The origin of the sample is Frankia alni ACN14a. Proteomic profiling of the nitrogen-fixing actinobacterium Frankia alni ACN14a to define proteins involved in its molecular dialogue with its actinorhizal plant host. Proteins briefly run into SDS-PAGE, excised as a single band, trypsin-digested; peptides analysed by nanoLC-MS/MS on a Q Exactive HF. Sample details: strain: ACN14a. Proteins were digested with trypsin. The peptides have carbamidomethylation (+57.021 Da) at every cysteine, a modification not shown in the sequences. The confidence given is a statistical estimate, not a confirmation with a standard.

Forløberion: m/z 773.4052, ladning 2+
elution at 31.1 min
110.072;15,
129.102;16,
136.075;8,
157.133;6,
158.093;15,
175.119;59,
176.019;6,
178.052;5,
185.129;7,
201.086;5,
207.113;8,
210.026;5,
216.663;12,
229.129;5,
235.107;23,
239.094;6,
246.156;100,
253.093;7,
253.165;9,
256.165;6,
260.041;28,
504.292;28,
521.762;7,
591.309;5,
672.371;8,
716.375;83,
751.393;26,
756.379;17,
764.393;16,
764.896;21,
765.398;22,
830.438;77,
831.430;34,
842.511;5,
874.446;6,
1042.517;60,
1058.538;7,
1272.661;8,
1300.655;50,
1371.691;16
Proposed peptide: AYIRPDGTPSLEAR, very high
Mods: none; Calculated mass: 1544.7947 Da; Precursor mass error: +0.7 ppm; Matched intensity: 75%; Protein: Maltooligosyl trehalose synthase ((1, 4)-alpha-D-glucan 1-alpha-D-glucosylmutase) (treY, Q0RNX0); Residues: 386-399; Precursor neutral mass: 1544.796 Da; Residues the ladder does not order: A1-Y2, I3-R4, P5-D6, G7-T8, P9-S10, L11-E12
Peak assignments:
ion	m/z
y1+ +R	175.119
y2+ +A	246.156
y6+	672.371
y8+ +GT	830.438
y10+ +PD	1042.517
y10++	521.762
b2+ +AY	235.107
b4+ +IR	504.292
b6+ +PD	716.375
b8+ +GT	874.446
b10+ +PS	1058.538
b12+ +LE	1300.655
b13+ +A	1371.691
y1-NH3+	158.093
y2-NH3+	229.129
a2+	207.113
a12+	1272.661
precursor-H2O++	764.393
precursor-NH3++	764.896
internal EA	201.086
Y immonium	136.075
precursor-NH3++ isotope	765.398